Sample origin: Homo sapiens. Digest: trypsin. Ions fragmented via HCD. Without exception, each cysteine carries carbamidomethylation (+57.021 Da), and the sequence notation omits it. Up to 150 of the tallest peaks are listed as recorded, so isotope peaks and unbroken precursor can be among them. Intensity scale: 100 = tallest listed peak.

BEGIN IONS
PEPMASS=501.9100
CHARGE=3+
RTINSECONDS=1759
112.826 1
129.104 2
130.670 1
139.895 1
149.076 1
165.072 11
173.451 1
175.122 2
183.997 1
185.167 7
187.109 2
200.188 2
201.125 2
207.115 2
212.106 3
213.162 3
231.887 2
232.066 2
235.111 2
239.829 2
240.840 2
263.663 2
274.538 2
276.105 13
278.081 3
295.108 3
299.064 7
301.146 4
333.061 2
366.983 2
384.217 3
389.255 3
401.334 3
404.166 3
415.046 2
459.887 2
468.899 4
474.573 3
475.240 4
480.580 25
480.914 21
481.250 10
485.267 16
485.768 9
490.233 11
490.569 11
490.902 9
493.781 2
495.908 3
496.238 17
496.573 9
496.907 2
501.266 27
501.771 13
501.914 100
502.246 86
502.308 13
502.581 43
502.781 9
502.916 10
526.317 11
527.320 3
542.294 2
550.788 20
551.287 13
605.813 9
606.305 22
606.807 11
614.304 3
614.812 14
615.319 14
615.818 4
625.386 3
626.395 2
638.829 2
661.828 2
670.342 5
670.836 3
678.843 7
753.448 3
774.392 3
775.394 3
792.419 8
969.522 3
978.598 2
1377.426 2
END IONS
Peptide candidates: {"M[Oxidation]QQMSEQVHTLR": 0.99}
Modifications: oxidation on M1; Matched intensity: 70%; Backbone bonds with an ion: 9 of 11; Taxon: Homo sapiens; Stretches of unproven order: S5-E6, T10-L11
Ions assigned: y1 (175.122); b2-CH4SO (212.106); y4^2 (263.663); b2 (276.105); y3 (389.255); b3 (404.166); p-CH4SO^3 (480.580); p-CH4SO^3 iso1 (480.914); p-CH4SO^3 iso2 (481.250); y8^2 (485.267); y8^2 iso1 (485.768); p-H2O^3 (495.908); p-NH3^3 (496.238); p-NH3^3 iso1 (496.573); p-NH3^3 iso2 (496.907); p^3 (501.914); p^3 iso1 (502.246); p^3 iso2 (502.581); p^3 iso3 (502.916); y4 (526.317); y4 iso1 (527.320); y9^2 (550.788); y9^2 iso1 (551.287); y10-H2O^2 (605.813); y10-NH3^2 (606.305); y10-NH3^2 iso1 (606.807); y10^2 (614.812); y10^2 iso1 (615.319); y10^2 iso2 (615.818); y5 (625.386); y11-NH3^2 (670.342); y11^2 (678.843); y6 (753.448); y8 (969.522)